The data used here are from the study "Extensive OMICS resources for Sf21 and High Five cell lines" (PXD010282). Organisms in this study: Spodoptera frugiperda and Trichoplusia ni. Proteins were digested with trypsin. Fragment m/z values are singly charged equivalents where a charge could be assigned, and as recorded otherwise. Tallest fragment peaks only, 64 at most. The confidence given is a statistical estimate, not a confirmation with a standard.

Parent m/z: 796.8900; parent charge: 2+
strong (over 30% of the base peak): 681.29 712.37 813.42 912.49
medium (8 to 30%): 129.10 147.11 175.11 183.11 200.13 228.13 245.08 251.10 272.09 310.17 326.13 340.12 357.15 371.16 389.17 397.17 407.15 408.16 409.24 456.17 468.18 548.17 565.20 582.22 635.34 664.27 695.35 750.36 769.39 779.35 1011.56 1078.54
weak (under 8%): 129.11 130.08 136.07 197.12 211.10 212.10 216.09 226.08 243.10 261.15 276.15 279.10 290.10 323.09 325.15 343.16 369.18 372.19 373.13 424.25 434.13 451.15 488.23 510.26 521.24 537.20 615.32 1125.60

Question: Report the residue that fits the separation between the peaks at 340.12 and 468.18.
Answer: A residue mass of 128.06, that of glutamine (Q), matches the observed gap of 128.06.

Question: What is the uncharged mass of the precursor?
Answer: 1591.765 Da, calculated as (m/z − 1.00728) × 2.

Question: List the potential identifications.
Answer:
1. [Gln->pyro-Glu]-QNNQNVVTPPNQTR | confident

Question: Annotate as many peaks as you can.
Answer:
| m/z | ion |
|---|---|
| 615.32 | y5 |
| 712.37 | y6 |
| 813.42 | y7 |
| 912.49 | y8 |
| 1011.56 | y9 |
| 1125.60 | y10 |
| 340.12 | b3 |
| 468.18 | b4 |
| 582.22 | b5 |
| 681.29 | b6 |
| 695.35 | y6-NH3 |
| 323.09 | b3-NH3 |
| 451.15 | b4-NH3 |
| 565.20 | b5-NH3 |
| 664.27 | b6-NH3 |
| 357.15 | internal NNQ |

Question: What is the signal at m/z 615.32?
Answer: What appears at m/z 615.32 is y5, namely the last 5 residues (PNQTR), charge 1+.

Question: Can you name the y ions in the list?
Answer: y5, y6, y7, y8, y9 and y10.

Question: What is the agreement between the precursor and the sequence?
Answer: Referenced to the computed m/z of 796.8924, the error is -3.0 ppm.